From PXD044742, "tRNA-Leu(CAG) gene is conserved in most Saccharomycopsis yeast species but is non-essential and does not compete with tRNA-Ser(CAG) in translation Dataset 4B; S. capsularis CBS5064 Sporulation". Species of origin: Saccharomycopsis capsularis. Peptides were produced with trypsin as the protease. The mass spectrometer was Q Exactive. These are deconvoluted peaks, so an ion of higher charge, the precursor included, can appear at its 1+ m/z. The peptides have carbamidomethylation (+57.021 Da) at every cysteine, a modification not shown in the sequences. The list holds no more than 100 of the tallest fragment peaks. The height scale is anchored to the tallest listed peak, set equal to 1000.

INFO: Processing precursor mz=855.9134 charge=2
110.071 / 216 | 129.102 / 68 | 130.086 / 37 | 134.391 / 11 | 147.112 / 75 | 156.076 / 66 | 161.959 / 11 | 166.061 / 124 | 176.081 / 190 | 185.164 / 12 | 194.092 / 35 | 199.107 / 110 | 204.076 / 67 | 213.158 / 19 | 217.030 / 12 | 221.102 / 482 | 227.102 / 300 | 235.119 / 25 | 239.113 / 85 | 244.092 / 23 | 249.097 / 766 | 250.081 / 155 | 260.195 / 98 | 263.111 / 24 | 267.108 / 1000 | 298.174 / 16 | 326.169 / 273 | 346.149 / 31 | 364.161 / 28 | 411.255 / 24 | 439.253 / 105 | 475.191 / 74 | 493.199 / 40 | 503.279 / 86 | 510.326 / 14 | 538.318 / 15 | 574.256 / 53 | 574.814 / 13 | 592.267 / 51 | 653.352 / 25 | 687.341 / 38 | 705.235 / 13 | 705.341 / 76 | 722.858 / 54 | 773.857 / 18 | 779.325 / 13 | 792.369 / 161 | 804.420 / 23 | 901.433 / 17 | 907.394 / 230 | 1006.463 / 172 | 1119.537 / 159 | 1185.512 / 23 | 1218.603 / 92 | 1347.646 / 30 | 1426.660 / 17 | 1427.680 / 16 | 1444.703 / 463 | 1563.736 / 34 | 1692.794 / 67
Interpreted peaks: 147.112 -> y1, 705.341 -> y6, 792.369 -> y7, 907.394 -> y8, 1426.660 -> y12, 538.318 -> b5, 804.420 -> b7, 1006.463 -> b9, 129.102 -> y1-H2O, 130.086 -> y1-NH3, 901.433 -> b8-H2O, 773.857 -> b14-H2O^2, 510.326 -> a5, 110.071 -> immonium H
Suggested sequence: AGRPRHEDSCANGRK
Conf.: probable, 90%
Modified residues: only the fixed ones; Chemical formula: C66H111N29O23S; Cleavages seen: 6 of 14; Protein: Uncharacterized protein (DASC09_061280, A0AAV5QW83); Position in protein: 32-46; Observed mass: 1709.812 Da